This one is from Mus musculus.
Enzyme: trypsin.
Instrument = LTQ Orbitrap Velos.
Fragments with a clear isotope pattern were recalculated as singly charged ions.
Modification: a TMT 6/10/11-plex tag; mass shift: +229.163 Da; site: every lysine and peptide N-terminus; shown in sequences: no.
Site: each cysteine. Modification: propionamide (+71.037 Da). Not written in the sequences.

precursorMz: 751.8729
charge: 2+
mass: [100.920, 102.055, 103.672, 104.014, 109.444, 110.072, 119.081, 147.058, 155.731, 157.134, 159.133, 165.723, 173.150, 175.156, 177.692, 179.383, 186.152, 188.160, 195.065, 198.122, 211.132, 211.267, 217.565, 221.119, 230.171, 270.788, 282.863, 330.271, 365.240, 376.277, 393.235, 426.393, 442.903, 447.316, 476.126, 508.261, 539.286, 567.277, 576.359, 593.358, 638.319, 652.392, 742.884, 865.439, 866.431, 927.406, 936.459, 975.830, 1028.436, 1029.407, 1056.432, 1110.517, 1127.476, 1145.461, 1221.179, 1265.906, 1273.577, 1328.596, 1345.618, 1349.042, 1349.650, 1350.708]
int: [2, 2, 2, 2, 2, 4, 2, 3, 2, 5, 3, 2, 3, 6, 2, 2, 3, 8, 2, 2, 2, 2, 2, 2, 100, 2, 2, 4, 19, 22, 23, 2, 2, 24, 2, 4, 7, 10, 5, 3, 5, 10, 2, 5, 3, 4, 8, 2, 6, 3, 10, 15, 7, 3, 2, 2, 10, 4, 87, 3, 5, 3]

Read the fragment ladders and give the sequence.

In neutral form, the 2+ precursor at m/z 751.8729 has a mass of 1501.731 Da.

y series, read from the C-terminus, beginning at water plus a proton (19.018):
y1 376.277: +357.259 = K(+229.16)
y2 447.316: +71.039 = A
y3 576.359: +129.043 = E
y5 865.439: +289.080 = a gap that fits C(+71.04) + D (order open)
y6 936.459: +71.020 = A
y7 1110.517: +174.058 = C(+71.04)
Gap between the last y ion and the whole peptide (MH+): 392.22 = Y with the terminal +229.16

For the b series, read from the N-terminus and start from a proton (1.007):
b1 393.235: +392.228 = Y with the terminal +229.16
b2 567.277: +174.042 = C(+71.04)
b3 638.319: +71.042 = A
b5 927.406: +289.087 = a gap that fits C(+71.04) + D (order open)
b6 1056.432: +129.026 = E
b7 1127.476: +71.044 = A
Remaining mass between the last b ion and MH+ - H2O: 357.25 = K(+229.16)

Putting the steps together: YCA(289.087 Da)EAK. This is not a full sequence.

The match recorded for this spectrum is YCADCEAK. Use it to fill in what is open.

DC[+71.0371] accounts for the 289.087 gap (calc. 289.073).
Whole peptide: calculated 1501.731 Da, measured 1501.731.

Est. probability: 0.99
Labelled peaks:
102.055  imm E
230.171  whole tag
365.240  a1
376.277  y1
393.235  b1
447.316  y2
539.286  a2
567.277  b2
576.359  y3
638.319  b3
865.439  y5
927.406  b5
936.459  y6
1028.436  a6
1056.432  b6
1110.517  y7
1127.476  b7